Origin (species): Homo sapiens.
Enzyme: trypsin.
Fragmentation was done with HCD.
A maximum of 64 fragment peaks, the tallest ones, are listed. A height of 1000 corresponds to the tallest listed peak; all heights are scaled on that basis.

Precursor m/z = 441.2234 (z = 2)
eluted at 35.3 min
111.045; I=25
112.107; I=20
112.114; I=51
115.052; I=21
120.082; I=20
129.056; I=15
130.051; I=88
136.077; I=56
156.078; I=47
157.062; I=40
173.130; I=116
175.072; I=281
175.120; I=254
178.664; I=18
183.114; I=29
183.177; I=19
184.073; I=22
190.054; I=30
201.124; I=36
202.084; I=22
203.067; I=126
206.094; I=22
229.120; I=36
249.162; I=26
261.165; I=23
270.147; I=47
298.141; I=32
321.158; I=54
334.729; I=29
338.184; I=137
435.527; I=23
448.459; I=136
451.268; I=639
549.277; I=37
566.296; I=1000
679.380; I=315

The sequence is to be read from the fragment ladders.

Since the precursor at m/z 441.2234 has charge 2+, its neutral mass is 880.432 Da.

y ions read from the C-terminal end; the starting point is water plus a proton (19.018):
y1 175.120: +156.102 = R
y2 338.184: +163.064 = Y
y3 451.268: +113.084 = L/I
y4 566.296: +115.028 = D
y5 679.380: +113.084 = L/I
Remainder from the last y ion to MH+: 202.06 = a gap that fits A + M, or D + S (order open)

From these steps alone: <202.06>LDLYR. Leu and Ile weigh the same, so both are written L.

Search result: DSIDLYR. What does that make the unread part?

202.06 Da is DS, whose residues add up to 202.059.
Whole peptide: calculated 880.429 Da, measured 880.432.

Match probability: 99%
Fragment ions: 136.077: Imm-Y, 173.130: int. SI-CO, 175.072: a2, 175.120: y1, 183.114: int. SI-H2O, 201.124: int. SI, 203.067: b2, 229.120: int. ID, 298.141: b3-H2O, 321.158: y2-NH3, 338.184: y2, 451.268: y3, 566.296: y4, 679.380: y5